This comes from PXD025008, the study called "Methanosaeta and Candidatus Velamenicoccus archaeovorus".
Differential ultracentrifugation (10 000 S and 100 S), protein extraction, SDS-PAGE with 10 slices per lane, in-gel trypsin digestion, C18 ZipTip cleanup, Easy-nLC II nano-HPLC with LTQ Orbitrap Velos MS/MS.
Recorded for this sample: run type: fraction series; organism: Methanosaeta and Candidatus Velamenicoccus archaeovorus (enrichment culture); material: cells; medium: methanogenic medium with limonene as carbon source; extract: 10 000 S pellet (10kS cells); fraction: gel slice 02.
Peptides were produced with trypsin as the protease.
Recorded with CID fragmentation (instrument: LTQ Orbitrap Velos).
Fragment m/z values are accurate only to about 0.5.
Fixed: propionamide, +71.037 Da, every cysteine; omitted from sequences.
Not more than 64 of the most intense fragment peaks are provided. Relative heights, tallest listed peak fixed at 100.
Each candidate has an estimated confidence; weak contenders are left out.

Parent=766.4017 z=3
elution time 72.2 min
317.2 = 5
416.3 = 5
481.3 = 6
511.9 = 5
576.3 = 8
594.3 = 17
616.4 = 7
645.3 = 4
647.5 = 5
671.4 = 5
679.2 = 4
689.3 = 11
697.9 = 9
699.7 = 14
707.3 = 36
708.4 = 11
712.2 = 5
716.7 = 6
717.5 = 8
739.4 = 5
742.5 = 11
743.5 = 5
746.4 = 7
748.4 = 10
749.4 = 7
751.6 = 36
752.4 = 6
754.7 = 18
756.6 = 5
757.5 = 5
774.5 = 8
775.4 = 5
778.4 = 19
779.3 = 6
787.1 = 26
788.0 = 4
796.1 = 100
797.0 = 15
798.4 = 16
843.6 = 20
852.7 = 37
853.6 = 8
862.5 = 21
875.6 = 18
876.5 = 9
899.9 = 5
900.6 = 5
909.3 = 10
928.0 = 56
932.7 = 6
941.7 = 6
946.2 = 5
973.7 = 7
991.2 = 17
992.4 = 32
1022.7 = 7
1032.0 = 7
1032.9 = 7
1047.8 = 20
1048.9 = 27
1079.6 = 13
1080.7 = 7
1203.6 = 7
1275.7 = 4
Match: STYEIIAPEDVGFTGTSLVLGK
Confidence in the match: confident, 99%
Alternatives: none found
Calculated monoisotopic mass: 2296.1838 Da; Precursor error: -0.2 ppm; Intensity explained: 58%; Bond coverage: 15 of 21; Residues whose order the peaks leave open: S1-Y3, P8-E9, D10-V11, S17-L18, G21-K22
Peak assignments: {"317.2": "y(3)", "416.3": "y(4)", "481.3": "b(4)", "511.9": "y(10)^2", "576.3": "b(5)-18", "594.3": "b(5)", "616.4": "y(6)", "647.5": "y(13)^2", "689.3": "b(6)-18", "707.3": "b(6)", "708.4": "b(6) 13C", "717.5": "y(7)", "751.6": "y(15)-18^2", "774.5": "y(8)", "778.4": "b(7)", "779.3": "b(7) 13C", "787.1": "y(16)-18^2", "796.1": "y(16)^2", "843.6": "y(17)-18^2", "852.7": "y(17)^2", "875.6": "y(9)", "876.5": "y(9) 13C", "909.3": "y(18)^2", "941.7": "b(18)^2", "973.7": "y(19)^2", "991.2": "b(19)^2", "1022.7": "y(10)", "1047.8": "b(20)^2", "1079.6": "y(11)", "1080.7": "y(11) 13C", "1275.7": "b(12)"}